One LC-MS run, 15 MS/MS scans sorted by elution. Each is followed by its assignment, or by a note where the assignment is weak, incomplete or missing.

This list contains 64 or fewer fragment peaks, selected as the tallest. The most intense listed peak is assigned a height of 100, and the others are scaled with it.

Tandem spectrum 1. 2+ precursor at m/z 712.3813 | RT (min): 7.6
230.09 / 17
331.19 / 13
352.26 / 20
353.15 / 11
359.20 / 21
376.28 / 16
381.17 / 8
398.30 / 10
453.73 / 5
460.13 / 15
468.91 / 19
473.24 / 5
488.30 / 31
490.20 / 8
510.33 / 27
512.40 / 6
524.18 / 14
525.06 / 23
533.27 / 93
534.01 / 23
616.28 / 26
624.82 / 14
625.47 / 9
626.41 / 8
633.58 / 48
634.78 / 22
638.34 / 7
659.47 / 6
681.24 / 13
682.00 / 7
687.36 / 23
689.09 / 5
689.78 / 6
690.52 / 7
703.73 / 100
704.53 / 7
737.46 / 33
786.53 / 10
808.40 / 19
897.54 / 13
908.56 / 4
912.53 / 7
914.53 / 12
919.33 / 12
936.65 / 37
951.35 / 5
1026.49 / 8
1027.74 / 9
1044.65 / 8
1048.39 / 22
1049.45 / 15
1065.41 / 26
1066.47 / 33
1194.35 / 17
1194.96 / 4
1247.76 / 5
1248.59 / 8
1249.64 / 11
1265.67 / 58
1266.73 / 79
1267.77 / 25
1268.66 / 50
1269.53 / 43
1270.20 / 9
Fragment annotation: nothing assigned
Likeliest peptide: unknown

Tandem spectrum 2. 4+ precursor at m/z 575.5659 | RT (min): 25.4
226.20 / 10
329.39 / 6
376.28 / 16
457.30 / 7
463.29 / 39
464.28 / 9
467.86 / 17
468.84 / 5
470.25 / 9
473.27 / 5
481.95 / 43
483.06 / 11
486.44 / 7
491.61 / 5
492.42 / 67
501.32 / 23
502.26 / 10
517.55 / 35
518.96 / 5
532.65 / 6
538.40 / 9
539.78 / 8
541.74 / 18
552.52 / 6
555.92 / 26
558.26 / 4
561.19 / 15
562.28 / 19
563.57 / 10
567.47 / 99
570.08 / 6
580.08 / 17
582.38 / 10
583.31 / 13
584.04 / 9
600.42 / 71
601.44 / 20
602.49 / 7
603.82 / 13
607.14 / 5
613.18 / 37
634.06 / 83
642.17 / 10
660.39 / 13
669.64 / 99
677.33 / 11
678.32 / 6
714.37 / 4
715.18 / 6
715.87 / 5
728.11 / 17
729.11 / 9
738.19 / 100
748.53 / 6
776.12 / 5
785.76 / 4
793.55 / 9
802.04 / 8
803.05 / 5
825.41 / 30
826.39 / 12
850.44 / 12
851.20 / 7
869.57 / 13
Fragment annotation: nothing assigned
Likeliest peptide: unidentified

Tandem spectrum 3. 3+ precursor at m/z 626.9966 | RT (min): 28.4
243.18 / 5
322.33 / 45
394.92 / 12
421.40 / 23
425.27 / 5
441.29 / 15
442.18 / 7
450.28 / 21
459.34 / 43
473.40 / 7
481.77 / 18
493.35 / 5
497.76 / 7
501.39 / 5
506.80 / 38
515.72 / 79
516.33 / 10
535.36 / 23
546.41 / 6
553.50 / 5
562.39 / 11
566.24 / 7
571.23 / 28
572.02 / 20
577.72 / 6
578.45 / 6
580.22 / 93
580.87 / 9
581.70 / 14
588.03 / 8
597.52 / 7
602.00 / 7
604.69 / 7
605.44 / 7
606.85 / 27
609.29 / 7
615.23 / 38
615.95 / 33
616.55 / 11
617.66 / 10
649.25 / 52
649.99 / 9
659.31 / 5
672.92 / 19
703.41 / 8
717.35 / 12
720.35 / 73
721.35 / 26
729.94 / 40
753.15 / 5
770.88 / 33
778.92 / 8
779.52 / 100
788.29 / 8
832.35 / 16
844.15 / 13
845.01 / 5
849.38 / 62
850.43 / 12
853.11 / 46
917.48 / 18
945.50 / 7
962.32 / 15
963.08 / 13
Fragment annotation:
* 322.33 = y2
* 421.40 = y3
* 535.36 = y4
* 649.25 = y5
* 720.35 = y6
* 849.38 = y7
* 425.27 = y7(2+)
* 481.77 = y8(2+)
* 546.41 = y9(2+)
* 581.70 = y10(2+)
* 459.34 = b2
* 717.35 = b4
* 788.29 = b5
* 394.92 = b5(2+)
* 917.48 = b6
* 515.72 = b7(2+)
* 580.22 = b8(2+)
* 615.95 = b9(2+)
* 672.92 = b10(2+)
* 729.94 = b11(2+)
* 779.52 = b12(2+)
* 853.11 = b13(2+)
* 703.41 = y6-17
* 945.50 = y8-17
* 441.29 = b2-18
* 506.80 = b7-18(2+)
* 606.85 = b9-18(2+)
* 844.15 = b13-18(2+)
* 571.23 = b8-18(2+) or b3-17
* 721.35 = y6 iso1
* 850.43 = y7 iso1
Likeliest peptide: TK(tmt)EEAELEANNVFR
Match probability: 0.99
Could also be: n/a
Protein: UMP-CMP kinase 2, mitochondrial (Cmpk2, Q3U5Q7)

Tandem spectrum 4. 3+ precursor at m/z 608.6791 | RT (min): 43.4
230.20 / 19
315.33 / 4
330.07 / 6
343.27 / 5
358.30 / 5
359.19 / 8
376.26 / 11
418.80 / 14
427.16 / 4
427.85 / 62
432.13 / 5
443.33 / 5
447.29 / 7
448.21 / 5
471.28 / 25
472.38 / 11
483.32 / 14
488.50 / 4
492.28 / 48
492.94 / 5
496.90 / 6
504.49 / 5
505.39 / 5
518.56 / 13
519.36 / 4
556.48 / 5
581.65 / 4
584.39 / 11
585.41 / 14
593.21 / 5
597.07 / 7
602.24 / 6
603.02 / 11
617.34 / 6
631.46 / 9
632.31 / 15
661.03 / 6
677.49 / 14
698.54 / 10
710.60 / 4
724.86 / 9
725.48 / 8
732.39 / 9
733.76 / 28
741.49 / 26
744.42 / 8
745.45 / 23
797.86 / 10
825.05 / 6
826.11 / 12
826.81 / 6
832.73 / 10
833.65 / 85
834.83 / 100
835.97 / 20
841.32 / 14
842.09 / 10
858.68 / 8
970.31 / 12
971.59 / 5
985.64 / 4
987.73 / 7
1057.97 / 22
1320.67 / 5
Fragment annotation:
* 376.26 = y1
* 617.34 = y3
* 745.45 = y4
* 492.28 = y6(2+)
* 677.49 = y9(2+)
* 741.49 = y10(2+)
* 343.27 = b1
* 471.28 = b2
* 584.39 = b3
* 496.90 = b6(2+)
* 1320.67 = b9
* 661.03 = b9(2+)
* 724.86 = b10(2+)
* 358.30 = y1-18
* 359.19 = y1-17
* 483.32 = y6-18(2+)
* 732.39 = y10-18(2+)
* 315.33 = a1
* 443.33 = a2
* 556.48 = a3
* 603.02 = precursor-18(3+)
Likeliest peptide: (tmt)-LQLQEESQLQK(tmt) with a sodium ion in place of a proton (+21.982 Da); the site is not settled
Match probability: 0.90
Could also be: n/a
Protein: Hydroxysteroid dehydrogenase-like protein 2 (Hsdl2, Q2TPA8)

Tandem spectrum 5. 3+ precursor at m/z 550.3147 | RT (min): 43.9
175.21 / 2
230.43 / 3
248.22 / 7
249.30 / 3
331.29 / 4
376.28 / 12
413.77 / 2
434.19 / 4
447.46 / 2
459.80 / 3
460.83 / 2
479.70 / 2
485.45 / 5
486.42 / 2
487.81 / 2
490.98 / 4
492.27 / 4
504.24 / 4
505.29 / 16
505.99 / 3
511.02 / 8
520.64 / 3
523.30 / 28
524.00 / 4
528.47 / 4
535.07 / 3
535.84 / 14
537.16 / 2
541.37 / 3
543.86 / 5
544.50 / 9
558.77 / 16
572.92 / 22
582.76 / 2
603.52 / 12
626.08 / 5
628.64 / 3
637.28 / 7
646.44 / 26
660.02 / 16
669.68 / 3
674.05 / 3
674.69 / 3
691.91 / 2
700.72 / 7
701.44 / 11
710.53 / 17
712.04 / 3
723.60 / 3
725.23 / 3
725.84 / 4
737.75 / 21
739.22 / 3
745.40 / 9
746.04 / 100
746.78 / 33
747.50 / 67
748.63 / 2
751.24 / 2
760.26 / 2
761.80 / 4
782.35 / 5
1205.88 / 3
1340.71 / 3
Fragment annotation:
* 376.28 = y1
* 505.29 = y2
* 434.19 = y5(2+)
* 490.98 = y6(2+)
* 603.52 = y8(2+)
* 660.02 = y9(2+)
* 331.29 = b1
* 541.37 = b3
* 782.35 = b5
* 572.92 = b8(2+)
* 637.28 = b9(2+)
* 523.30 = b3-18
* 544.50 = precursor-18(3+)
Likeliest peptide: (tmt)-TLPQLPNEEK(tmt), carrying a sodium ion in place of a proton (+21.982 Da) at an undetermined site
Match probability: 0.90
Could also be: n/a

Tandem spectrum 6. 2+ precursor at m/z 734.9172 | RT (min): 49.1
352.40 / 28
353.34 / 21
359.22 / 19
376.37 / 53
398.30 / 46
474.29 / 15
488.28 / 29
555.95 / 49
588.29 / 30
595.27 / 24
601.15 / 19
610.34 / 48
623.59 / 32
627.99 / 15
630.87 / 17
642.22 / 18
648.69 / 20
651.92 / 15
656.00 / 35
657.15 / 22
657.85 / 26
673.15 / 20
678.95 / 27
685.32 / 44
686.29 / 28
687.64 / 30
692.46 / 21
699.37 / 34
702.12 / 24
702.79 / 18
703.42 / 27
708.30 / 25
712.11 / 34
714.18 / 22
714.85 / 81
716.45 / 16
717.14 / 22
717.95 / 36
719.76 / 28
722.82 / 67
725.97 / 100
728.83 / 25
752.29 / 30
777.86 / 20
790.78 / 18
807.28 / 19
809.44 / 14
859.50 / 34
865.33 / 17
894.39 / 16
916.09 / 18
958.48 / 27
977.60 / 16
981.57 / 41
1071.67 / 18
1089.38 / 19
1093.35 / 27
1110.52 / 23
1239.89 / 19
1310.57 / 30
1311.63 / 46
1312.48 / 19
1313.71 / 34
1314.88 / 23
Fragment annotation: nothing assigned
Likeliest peptide: unidentified

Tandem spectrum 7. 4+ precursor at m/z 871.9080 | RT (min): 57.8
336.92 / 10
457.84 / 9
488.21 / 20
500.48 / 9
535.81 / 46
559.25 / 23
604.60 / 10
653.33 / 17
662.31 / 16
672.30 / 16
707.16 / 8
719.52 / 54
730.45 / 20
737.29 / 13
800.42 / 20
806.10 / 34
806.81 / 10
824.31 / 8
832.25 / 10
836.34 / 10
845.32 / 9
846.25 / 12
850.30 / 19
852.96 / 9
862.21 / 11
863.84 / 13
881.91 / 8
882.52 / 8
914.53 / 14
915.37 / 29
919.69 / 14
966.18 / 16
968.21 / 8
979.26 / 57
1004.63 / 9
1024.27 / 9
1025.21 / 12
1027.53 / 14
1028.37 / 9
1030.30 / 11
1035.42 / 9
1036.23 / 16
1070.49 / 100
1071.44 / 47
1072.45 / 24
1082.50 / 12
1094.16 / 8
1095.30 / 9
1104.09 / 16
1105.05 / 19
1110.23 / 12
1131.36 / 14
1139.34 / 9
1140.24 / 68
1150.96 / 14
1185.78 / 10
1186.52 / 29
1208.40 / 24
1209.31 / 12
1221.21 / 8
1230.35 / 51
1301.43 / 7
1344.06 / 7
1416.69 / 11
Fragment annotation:
* 730.45 = y6
* 845.32 = y7
* 1070.49 = y9
* 535.81 = y9(2+)
* 862.21 = y16(2+)
* 919.69 = y17(2+)
* 968.21 = y18(2+)
* 1150.96 = y21(2+)
* 488.21 = b2
* 559.25 = b3
* 672.30 = b4
* 800.42 = b5
* 914.53 = b6
* 1027.53 = b7
* 719.52 = b11(2+)
* 1004.63 = b17(2+)
* 1104.09 = b19(2+)
* 1221.21 = y23-17(2+)
* 1028.37 = b7 iso1
* 1071.44 = y9 iso1
Likeliest peptide: (tmt)-EEALQNISADDLPDSASQAAHPQDSAFSYR plus a sodium ion in place of a proton (+21.982 Da), site not determined
Match probability: 0.90
Could also be: n/a
Protein: GTPase-activating protein and VPS9 domain-containing protein 1 (Gapvd1, Q6PAR5)

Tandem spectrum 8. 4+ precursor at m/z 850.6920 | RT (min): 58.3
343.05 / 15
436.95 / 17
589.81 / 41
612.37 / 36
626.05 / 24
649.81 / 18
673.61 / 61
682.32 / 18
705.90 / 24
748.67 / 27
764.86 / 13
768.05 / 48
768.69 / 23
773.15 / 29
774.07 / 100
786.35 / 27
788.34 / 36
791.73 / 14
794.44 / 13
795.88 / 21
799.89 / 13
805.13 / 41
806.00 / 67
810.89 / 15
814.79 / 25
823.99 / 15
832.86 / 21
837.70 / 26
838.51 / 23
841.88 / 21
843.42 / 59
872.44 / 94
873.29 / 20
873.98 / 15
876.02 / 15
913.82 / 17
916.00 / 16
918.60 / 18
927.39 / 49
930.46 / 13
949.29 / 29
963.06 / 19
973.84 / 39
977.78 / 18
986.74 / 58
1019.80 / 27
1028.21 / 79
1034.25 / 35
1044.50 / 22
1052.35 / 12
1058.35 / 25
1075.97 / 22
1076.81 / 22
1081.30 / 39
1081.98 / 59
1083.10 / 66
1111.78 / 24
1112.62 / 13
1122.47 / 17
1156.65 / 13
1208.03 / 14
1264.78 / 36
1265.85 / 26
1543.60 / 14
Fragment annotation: nothing assigned
Likeliest peptide: no reliable match

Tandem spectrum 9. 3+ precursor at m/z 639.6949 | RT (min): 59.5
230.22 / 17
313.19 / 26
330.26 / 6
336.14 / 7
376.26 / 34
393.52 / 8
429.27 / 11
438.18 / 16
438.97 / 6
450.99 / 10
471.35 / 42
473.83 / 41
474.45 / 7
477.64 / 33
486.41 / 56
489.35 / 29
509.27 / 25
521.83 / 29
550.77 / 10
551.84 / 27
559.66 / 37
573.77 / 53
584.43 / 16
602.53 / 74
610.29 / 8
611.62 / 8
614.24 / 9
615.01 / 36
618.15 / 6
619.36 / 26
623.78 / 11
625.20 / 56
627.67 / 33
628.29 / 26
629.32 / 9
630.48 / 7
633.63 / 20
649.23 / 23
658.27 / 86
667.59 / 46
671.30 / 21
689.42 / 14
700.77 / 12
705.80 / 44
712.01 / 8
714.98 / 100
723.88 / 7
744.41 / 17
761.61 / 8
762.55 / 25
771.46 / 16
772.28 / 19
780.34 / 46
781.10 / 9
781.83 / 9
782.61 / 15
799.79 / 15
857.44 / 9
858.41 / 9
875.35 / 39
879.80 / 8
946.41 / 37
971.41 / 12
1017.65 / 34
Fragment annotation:
* 376.26 = y1
* 602.53 = y3
* 671.30 = y4
* 336.14 = y4(2+)
* 450.99 = y6(2+)
* 971.41 = y7
* 486.41 = y7(2+)
* 521.83 = y8(2+)
* 875.35 = b7
* 438.18 = b7(2+)
* 946.41 = b8
* 473.83 = b8(2+)
* 1017.65 = b9
* 509.27 = b9(2+)
* 559.66 = b10(2+)
* 623.78 = b11(2+)
* 658.27 = b12(2+)
* 771.46 = b14(2+)
* 584.43 = y3-18
* 744.41 = b6-18
* 857.44 = b7-18
* 429.27 = b7-18(2+)
* 550.77 = b10-18(2+)
* 615.01 = b11-18(2+)
* 489.35 = y2 or b3
* 714.98 = y12(2+) or b13(2+)
* 762.55 = b14-18(2+) or b6
Likeliest peptide: (tmt)-GDSGDTLAATQS(-h2o)LLK(tmt)
Match probability: 0.60
Could also be: (tmt)-GDSGDTLAAT(-h2o)QSLLK(tmt) [0.20]
The fragments leave the site open.

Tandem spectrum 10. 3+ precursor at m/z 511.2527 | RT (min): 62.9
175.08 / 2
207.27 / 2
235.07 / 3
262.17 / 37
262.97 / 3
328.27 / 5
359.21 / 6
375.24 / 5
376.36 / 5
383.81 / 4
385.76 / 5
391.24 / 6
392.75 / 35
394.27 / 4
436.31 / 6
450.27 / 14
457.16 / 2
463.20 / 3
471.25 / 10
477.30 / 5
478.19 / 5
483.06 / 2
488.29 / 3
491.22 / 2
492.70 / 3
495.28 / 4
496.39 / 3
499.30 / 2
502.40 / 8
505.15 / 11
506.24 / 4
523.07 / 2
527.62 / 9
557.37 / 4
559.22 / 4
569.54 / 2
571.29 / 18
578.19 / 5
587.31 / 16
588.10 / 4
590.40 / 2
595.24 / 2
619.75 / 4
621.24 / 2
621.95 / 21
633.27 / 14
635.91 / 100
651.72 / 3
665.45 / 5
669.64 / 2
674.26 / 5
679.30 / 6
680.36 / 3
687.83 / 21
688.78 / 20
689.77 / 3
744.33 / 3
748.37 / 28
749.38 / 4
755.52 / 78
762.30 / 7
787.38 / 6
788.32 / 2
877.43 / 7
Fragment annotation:
* 175.08 = y1
* 262.17 = y2
* 391.24 = y3
* 328.27 = y5(2+)
* 392.75 = y6(2+)
* 457.16 = y7(2+)
* 587.31 = y9(2+)
* 359.21 = b1
* 748.37 = b4
* 877.43 = b5
* 571.29 = b7(2+)
* 635.91 = b8(2+)
* 679.30 = b9(2+)
* 488.29 = b2-18
* 749.38 = b4 iso1
Likeliest peptide: (tmt)-EFLEELEESR + a sodium ion in place of a proton (+21.982 Da) (site open)
Match probability: 0.90
Could also be: n/a
Protein: Spectrin beta chain, erythrocytic (Sptb, P15508)

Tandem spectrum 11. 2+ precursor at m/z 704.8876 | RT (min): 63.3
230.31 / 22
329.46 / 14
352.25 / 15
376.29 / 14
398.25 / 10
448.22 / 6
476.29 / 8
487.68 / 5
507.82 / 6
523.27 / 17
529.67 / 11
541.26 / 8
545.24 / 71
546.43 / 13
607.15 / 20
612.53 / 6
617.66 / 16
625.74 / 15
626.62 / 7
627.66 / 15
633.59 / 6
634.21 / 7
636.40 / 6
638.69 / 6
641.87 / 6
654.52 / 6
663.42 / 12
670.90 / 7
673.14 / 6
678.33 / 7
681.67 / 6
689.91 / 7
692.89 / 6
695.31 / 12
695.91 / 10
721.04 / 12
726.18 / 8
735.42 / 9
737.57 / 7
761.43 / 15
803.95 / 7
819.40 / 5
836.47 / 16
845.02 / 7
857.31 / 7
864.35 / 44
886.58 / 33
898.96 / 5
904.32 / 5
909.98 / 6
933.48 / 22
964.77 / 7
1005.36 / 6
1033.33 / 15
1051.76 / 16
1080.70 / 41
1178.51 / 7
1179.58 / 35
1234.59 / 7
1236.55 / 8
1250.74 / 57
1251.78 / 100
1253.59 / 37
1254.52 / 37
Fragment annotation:
* 376.29 = y1
* 523.27 = y2
* 933.48 = y5
* 1080.70 = y6
* 541.26 = y6(2+)
* 329.46 = b1
* 476.29 = b2
* 607.15 = b3
* 735.42 = b4
* 886.58 = b5
* 1033.33 = b6
* 448.22 = a2
* 695.91 = precursor-18(2+)
Likeliest peptide: (tmt)-VFMQEFK(tmt) with a sodium ion in place of a proton (+21.982 Da); the site is not settled
Match probability: 0.90
Could also be: n/a

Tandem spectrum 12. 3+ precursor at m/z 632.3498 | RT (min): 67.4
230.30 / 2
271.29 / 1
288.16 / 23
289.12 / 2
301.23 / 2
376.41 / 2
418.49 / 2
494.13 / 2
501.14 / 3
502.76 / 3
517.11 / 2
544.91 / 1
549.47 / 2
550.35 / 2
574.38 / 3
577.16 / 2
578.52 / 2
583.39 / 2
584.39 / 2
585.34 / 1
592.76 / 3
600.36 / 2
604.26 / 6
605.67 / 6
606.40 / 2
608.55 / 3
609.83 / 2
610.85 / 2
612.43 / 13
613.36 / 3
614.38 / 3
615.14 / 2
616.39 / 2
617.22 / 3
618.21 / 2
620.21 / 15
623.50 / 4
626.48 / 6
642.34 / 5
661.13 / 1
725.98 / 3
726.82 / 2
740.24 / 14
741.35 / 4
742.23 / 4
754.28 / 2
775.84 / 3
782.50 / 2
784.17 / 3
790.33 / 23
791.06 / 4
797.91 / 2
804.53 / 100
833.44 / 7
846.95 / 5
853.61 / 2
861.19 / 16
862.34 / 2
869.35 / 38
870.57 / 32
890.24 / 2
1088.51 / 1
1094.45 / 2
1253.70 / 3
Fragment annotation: nothing assigned
Likeliest peptide: unassigned

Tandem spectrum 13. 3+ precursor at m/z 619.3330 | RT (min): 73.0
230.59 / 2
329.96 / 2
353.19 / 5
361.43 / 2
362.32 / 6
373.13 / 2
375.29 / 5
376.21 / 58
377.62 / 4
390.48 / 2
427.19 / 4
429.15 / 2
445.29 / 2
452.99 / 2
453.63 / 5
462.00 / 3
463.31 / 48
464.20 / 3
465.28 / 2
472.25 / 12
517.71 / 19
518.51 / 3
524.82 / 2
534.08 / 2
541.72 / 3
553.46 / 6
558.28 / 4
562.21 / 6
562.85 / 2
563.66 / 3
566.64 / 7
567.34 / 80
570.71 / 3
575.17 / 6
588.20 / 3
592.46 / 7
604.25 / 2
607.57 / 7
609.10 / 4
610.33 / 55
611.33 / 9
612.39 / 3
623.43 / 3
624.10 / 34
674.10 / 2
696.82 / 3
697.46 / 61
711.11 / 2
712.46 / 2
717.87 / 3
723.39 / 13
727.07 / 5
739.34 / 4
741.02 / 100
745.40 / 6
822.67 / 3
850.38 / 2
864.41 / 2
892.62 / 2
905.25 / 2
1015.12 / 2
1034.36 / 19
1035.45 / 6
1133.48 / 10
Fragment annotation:
* 376.21 = y1
* 463.31 = y2
* 610.33 = y3
* 723.39 = y4
* 362.32 = y4(2+)
* 745.40 = b5
* 905.25 = b6
* 1034.36 = b7
* 517.71 = b7(2+)
* 1133.48 = b8
* 567.34 = b8(2+)
* 624.10 = b9(2+)
* 697.46 = b10(2+)
* 741.02 = b11(2+)
* 558.28 = b8-18(2+)
* 464.20 = y2 iso1
* 611.33 = y3 iso1
* 1035.45 = b7 iso1
Likeliest peptide: (tmt)-LDSEAC(cam)EVLFSK(tmt)
Match probability: 0.99
Could also be: n/a
Protein: E3 ubiquitin-protein ligase UBR4 (Ubr4, A2AN08)

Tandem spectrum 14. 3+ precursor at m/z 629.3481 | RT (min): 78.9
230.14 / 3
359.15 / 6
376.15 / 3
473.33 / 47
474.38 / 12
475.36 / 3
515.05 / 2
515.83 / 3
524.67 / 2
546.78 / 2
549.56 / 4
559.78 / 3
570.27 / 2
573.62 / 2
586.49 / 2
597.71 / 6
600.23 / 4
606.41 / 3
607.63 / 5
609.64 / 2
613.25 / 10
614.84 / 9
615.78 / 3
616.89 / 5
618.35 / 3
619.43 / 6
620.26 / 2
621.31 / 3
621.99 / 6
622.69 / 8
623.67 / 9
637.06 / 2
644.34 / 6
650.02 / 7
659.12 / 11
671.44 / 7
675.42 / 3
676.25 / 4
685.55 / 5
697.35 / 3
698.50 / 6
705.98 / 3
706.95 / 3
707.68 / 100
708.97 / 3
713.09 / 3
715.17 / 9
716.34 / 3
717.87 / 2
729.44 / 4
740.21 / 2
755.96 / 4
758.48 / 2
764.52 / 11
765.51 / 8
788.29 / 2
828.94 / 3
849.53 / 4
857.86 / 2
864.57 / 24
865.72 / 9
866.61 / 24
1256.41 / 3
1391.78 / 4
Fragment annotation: nothing assigned
Likeliest peptide: no reliable match

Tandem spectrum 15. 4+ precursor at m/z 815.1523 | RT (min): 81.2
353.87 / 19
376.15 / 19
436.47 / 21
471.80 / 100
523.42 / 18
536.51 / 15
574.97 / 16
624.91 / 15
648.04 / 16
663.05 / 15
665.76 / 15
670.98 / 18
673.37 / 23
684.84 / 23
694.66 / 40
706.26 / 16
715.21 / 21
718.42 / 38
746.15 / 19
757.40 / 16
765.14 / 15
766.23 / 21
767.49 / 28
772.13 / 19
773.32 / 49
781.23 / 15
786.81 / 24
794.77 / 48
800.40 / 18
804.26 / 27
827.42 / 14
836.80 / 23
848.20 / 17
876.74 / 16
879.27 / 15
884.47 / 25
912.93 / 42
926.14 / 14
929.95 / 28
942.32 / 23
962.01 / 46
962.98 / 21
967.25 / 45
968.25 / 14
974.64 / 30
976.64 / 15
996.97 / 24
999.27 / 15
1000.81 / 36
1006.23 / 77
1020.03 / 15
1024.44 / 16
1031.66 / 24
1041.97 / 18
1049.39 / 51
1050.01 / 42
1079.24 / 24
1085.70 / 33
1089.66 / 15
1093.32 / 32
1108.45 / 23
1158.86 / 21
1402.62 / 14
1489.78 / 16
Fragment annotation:
* 376.15 = y1
* 766.23 = y4
* 663.05 = y8(2+)
* 1006.23 = y14(2+)
* 1049.39 = y15(2+)
* 1158.86 = y17(2+)
* 757.40 = b5
* 471.80 = b7(2+)
* 1089.66 = b8
* 967.25 = b16(2+)
* 1024.44 = b17(2+)
* 1093.32 = b18(2+)
Likeliest peptide: (tmt)-FVLPANAFASPLQNPDNHC(cam)FC(cam)TEK(tmt) plus a sodium ion in place of a proton (+21.982 Da), site not determined
Match probability: 0.40
Could also be: n/a

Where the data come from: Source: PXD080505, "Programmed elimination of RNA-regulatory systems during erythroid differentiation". Organisms in this study: Homo sapiens and Mus musculus. Proteolysis was carried out with trypsin. The experiment used CID for fragmentation. Expect fragment mass errors of up to 0.5 m/z.